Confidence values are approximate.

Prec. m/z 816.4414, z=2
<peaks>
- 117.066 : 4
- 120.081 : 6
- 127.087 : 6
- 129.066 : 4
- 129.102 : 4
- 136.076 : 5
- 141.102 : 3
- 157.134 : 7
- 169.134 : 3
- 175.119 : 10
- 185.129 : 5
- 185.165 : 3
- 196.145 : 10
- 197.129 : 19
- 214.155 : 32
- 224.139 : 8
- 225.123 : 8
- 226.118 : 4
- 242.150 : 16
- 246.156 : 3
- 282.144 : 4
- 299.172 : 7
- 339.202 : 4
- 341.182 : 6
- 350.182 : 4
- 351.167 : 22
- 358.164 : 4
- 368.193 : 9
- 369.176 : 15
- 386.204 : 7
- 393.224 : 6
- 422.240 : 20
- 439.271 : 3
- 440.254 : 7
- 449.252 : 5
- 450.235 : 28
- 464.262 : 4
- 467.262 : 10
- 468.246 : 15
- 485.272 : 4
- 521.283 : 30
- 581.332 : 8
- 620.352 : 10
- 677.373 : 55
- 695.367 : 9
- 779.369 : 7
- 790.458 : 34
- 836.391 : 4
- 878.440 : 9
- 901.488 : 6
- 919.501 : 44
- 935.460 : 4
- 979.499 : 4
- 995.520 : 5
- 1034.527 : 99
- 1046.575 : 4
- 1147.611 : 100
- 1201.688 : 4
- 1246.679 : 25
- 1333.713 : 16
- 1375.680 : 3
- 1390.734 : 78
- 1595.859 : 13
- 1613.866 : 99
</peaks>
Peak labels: {"y1": 175.12, "y2": 246.16, "y3": 393.22, "y4": 464.26, "y5": 521.28, "y6": 620.35, "y7": 677.37, "y8": 790.46, "y9": 919.50, "y10": 1034.53, "y11": 1147.61, "y12": 1246.68, "y13": 1333.71, "y14": 1390.73, "b2": 242.15, "b3": 299.17, "b4": 386.20, "b5": 485.27, "y9-H2O": 901.49, "b2-H2O": 224.14, "b2-NH3": 225.12, "b3-NH3": 282.14, "b4-H2O": 368.19, "b4-NH3": 369.18, "b5-H2O": 467.26, "b5-NH3": 468.25, "b6-NH3": 581.33, "b7-H2O": 695.37, "a2": 214.16, "int(GA)": 129.07, "int(IDE)": 358.16, "Imm-F": 120.08}
Call: QLGSVIDELGVGAFAR (confidence 99%)
Modifications: none
Monoisotopic mass: 1630.8679 Da
Source protein: Triosephosphate isomerase (tpiA, Q9HV51)
Residues: 146-161
Taxon: Pseudomonas aeruginosa
Precursor neutral mass: 1630.868 Da
Order not fixed by the main ion series: Q1-L2

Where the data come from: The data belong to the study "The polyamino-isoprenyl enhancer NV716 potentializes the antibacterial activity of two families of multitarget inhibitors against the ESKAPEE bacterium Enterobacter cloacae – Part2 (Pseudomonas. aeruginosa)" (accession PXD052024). The sample was prepared from Pseudomonas aeruginosa BWHPSA046. Sample details: strain: PAO1; material: total cell lysate; extract: streptavidin enrichment of desthiobiotin-clicked proteins. enzyme=trypsin. Instrument: Q Exactive Plus. The software merged each recognised isotope cluster into one peak at charge 1.